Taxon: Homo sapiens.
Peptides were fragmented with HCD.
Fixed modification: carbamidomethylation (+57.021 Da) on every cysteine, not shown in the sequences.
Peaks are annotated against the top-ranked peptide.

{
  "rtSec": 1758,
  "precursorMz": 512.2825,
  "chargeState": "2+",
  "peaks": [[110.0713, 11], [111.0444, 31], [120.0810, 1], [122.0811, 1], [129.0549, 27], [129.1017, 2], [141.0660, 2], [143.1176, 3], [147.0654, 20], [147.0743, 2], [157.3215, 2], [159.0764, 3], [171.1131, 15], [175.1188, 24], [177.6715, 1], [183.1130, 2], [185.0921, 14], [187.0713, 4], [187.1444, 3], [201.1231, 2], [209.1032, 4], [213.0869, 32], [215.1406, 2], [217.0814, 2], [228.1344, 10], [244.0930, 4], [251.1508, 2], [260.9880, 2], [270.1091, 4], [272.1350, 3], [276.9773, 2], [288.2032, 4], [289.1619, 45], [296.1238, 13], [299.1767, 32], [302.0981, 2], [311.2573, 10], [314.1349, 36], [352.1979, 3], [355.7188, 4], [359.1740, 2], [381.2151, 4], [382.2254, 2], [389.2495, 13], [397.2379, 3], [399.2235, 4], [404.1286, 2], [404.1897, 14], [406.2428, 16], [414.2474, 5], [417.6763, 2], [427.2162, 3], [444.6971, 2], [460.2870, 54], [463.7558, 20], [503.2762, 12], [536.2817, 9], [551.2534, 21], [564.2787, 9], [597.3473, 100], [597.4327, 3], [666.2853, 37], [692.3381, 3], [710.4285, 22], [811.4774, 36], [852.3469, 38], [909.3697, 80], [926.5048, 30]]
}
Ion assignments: 110.0713 -> imm(H), 175.1188 -> y1, 185.0921 -> a2, 187.1444 -> internal TL-CO, 209.1032 -> internal HA, 213.0869 -> b2, 215.1406 -> internal TL, 217.0814 -> internal DT, 251.1508 -> internal LH, 288.2032 -> y2, 296.1238 -> b3-H2O, 299.1767 -> y5++, 314.1349 -> b3, 352.1979 -> internal TLH, 355.7188 -> y6++, 389.2495 -> y3, 397.2379 -> y7-H2O++, 399.2235 -> a4, 406.2428 -> y7++, 427.2162 -> b4, 460.2870 -> y4, 463.7558 -> y8++, 503.2762 -> parent-H2O++, 536.2817 -> a5, 564.2787 -> b5, 597.3473 -> y5, 710.4285 -> y6, 811.4774 -> y7, 926.5048 -> y8
Possible identities:
1) PDTLHATLR: 0.99
Modified residues: none
Mass error: -0.4 ppm
Explained intensity: 55%
Protein: E3 ubiquitin-protein ligase HUWE1 (HUWE1, Q7Z6Z7)
Species: Homo sapiens
Precursor neutral mass: 1022.550 Da